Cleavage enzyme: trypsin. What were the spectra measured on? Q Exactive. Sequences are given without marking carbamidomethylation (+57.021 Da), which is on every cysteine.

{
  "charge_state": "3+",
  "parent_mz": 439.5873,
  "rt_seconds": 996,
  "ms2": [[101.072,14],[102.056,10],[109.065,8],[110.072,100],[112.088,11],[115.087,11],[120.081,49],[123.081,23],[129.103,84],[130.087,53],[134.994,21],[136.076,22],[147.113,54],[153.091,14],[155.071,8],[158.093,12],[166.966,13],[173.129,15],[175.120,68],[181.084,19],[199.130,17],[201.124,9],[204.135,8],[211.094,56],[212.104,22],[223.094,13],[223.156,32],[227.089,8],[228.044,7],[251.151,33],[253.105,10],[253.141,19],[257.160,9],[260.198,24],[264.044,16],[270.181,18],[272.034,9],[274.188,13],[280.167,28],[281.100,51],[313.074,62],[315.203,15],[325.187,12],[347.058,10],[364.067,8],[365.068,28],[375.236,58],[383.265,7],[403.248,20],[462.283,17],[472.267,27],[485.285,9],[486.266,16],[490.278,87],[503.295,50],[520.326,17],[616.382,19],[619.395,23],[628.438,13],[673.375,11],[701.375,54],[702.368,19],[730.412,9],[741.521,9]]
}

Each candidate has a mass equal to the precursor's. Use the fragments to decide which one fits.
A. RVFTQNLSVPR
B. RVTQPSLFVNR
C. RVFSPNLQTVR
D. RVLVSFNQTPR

(C)

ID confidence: very high, 99%
Peaks accounted for:
175.12  y1
274.19  y2
375.24  y3
503.30  y4
616.38  y5
403.25  b3
490.28  b4
701.38  b6
158.09  y1-NH3
257.16  y2-NH3
485.29  y4-H2O
486.27  y4-NH3
472.27  b4-H2O
462.28  a4
325.19  internal PNL
101.07  imm Q
112.09  imm R-NH3
120.08  imm F